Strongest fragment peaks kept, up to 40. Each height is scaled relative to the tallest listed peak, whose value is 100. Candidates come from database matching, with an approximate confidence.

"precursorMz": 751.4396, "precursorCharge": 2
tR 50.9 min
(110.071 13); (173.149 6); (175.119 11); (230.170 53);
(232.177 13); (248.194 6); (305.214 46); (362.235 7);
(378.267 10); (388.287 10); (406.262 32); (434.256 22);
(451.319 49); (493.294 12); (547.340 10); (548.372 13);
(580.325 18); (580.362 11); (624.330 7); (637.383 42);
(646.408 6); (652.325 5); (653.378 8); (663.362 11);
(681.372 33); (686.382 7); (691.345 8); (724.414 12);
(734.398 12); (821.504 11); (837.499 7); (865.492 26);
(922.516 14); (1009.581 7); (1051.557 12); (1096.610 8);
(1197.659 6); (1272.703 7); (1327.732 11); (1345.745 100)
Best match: (tmtpro)-TSSTALGEK(tmtpro)
Estimated confidence: 0.99
Other contenders: none in contention
Mods: a TMTpro tag on the N-terminus and a TMTpro tag on K9
Molecular formula: C52[13C]14H114N12[15N]4O22
Mass error: +0.1 ppm
Intensity explained: 53%
Bond coverage: 7 of 8
Organism: Mus musculus
Measured neutral mass: 1500.865 Da
Residues whose order the peaks leave open: A5-L6
Peak assignments:
mz,ion
305.214,intact tag
378.267,a1
406.262,b1
451.319,y1
493.294,b2
580.325,b3
580.362,y2
637.383,y3
653.378,a4
663.362,b4-18
681.372,b4
734.398,b5-18
821.504,y5
837.499,a6
865.492,b6
922.516,b7
1009.581,y7
1051.557,b8
1096.610,y8

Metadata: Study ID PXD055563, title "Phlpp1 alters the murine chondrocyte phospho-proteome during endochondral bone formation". Sample from Mus musculus. Sample conditions: material: chondrocytes; extract: total protein (unenriched); fraction: 04. The peptides result from digestion with trypsin. Data were collected on Orbitrap Fusion Lumos.